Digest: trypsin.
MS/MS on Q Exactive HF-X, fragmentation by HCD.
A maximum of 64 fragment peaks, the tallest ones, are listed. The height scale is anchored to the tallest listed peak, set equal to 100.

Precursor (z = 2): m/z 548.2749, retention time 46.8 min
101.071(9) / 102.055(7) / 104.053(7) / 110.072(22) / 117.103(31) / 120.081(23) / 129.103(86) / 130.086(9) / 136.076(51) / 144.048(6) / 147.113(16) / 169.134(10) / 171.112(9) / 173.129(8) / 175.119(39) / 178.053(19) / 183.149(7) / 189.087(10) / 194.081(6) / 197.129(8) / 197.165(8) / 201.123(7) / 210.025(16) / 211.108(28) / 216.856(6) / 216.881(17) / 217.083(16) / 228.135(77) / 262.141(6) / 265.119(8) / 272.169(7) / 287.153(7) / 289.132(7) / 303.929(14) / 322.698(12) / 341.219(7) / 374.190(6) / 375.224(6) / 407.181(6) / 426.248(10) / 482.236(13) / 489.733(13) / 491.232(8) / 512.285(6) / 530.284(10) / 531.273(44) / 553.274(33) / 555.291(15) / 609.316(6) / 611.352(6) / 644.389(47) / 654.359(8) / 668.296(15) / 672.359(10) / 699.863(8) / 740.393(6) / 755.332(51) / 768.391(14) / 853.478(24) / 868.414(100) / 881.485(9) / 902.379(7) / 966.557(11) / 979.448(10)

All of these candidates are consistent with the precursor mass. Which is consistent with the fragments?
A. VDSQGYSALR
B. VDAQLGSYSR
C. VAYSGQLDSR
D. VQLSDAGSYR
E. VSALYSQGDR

Chosen: D (VQLSDAGSYR). b and y ions matched in the spectrum: 1 for A, 1 for B, 2 for C, 8 for D and 1 for E.

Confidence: confident
What each peak is: 175.119 y1, 482.236 y4, 553.274 y5, 668.296 y6, 755.332 y7, 868.414 y8, 228.135 b2, 341.219 b3, 979.448 y9-NH3, 489.733 y9-H2O^2, 211.108 b2-NH3, 101.071 immonium Q, 136.076 immonium Y